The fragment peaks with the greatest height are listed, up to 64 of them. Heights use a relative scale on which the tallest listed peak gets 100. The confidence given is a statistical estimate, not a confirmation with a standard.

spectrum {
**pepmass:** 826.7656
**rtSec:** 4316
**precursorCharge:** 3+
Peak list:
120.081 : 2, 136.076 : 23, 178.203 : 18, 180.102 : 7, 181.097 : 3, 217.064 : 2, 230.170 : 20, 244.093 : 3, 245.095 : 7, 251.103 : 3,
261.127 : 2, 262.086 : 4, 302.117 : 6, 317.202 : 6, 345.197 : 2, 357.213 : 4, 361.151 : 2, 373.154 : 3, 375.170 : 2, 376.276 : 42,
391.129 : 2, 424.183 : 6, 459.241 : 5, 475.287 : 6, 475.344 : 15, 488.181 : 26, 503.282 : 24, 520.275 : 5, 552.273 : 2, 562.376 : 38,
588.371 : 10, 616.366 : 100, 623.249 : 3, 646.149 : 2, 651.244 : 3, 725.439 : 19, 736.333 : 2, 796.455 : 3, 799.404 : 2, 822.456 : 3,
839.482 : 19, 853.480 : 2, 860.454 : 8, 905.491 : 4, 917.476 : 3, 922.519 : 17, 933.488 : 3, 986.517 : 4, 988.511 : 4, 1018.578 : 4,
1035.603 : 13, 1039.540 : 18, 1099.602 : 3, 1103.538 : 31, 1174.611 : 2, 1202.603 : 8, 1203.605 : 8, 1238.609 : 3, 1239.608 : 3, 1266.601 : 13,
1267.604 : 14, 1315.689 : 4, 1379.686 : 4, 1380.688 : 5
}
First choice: [+229.1629]-SWLPM[+15.9949]GADYIIM[+15.9949]NYSVK[+229.1629]
Assignment confidence: 0.99
Modifications: a TMT 6/10/11-plex tag on the N-terminus, oxidation on M5, oxidation on M12 and a TMT 6/10/11-plex tag on K17
Formula: C108[13C]8H178N22[15N]2O31S2
Calculated monoisotopic mass: 2477.2740 Da
Explained intensity: 87%
Bonds covered: 15 of 16
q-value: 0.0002
Protein: START domain-containing protein 10 (Stard10, Q9JMD3)
Location: 135-151
Species: Mus musculus
Precursor neutral mass: 2477.275 Da
Fragment matches: b3 (616.366), y1 (376.276), y3 (562.376), b8 (1103.538), internal PM[+15.9949]GAD (488.181), b2 (503.282), Y immonium (136.076), whole tag (230.170), y5 (839.482), y4 (725.439), b8-CH4SO (1039.540), y6-CH4SO (922.519), y2 (475.344), b9 13C (1267.604), y7-CH4SO (1035.603), b9 (1266.601), a3 (588.371), b9-CH4SO 13C (1203.605), b9-CH4SO (1202.603), b5 (860.454), internal PM[+15.9949] (245.095), b1 (317.202), a2 (475.287), internal PM[+15.9949]G (302.117), b10 13C (1380.688), internal M[+15.9949]N (262.086), y6 (986.517), b10 (1379.686), b7 (988.511), b10-CH4SO (1315.689), y7 (1099.602), internal PM[+15.9949]GA (373.154), y5-NH3 (822.456), b6 (917.476), internal YS (251.103), internal PM[+15.9949]GADY (651.244), a9 13C (1239.608), b5-CH4SO (796.455), a9 (1238.609), internal GAD (244.093), internal M[+15.9949]GAD (391.129), b6-CH4SO (853.480), internal IM[+15.9949]N (375.170), internal IM[+15.9949] (261.127)

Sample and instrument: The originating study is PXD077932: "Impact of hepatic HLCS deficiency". The sample comes from Mus musculus. Recorded for this sample: run type: fraction series; material: liver; genotype: Hlcs floxed; time: 24 h fasted; tmt mix: eGFP-injected control and iCre-injected Hlcs liver knockout; fraction: 12. Protein cleavage by trypsin. Instrument: Orbitrap Fusion Lumos; fragmentation: HCD.